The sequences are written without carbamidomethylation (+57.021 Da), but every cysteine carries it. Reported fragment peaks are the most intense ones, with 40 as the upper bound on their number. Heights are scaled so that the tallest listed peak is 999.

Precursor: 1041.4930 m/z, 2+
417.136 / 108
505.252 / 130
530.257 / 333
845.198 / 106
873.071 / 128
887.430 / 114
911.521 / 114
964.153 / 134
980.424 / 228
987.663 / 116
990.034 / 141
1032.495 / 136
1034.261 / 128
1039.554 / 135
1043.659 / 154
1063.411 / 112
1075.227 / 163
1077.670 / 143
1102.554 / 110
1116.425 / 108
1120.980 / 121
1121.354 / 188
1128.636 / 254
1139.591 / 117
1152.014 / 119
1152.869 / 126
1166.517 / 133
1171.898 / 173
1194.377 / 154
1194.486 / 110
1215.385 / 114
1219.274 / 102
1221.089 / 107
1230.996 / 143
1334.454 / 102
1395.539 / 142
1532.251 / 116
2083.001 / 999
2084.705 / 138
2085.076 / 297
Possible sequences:
1) SSNQLSWLSVSMDAALGCR (confidence 60%)
Measured neutral mass: 2080.971 Da
Fragment assignments:
505.252 y_4
530.257 b_5
980.424 y_9
1032.495 prec-H2O++
1102.554 b_10
1166.517 y_11

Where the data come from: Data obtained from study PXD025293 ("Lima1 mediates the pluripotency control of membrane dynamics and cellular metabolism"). Source species: Mus musculus. Sample details: treatment: proximity-dependent biotinylation of Lima1 interactors; extract: anti-biotin antibody enrichment of biotinylated peptides. The digestion used trypsin. Acquisition instrument: timsTOF Pro. Peaks come from MaxQuant's processed lists, in which most multiply charged fragments are given as 1+.